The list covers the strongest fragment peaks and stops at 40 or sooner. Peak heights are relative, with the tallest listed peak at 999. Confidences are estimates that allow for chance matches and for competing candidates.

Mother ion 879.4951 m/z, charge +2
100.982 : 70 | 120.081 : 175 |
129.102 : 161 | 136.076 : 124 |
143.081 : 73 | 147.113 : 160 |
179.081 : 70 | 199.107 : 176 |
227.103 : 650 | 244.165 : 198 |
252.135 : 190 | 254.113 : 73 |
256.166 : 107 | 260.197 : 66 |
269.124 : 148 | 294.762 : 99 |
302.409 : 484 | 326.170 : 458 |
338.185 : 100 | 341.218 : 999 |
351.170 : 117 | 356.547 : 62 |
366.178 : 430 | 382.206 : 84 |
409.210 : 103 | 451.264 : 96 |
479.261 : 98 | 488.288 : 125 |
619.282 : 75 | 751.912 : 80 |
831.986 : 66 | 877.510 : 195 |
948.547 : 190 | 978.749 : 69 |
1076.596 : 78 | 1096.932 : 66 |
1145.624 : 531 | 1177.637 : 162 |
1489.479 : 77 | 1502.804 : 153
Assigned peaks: 147.113 (y1); 260.197 (y2); 877.510 (y9); 948.547 (y10); 1076.596 (y11); 1177.637 (y12); 1502.804 (y15); 751.912 (y15++); 143.081 (b2); 256.166 (b3); 129.102 (y1-H2O); 120.081 (imm. F)
First choice: AALPEVTQASGALFAALK
Estimated confidence: 0.90
Modifications: none | Chemical formula: C80H132N20O24 | Calculated mass: 1756.9723 Da | Precursor error: +1.9 ppm | Explained intensity: 22% | Bonds covered: 8 of 17 | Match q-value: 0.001 | Stretches of unproven order: P4-V6, S10-A16

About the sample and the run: The peptides result from digestion with trypsin. Which instrument? Orbitrap Fusion. Note that fragments of known charge are reported as if singly charged.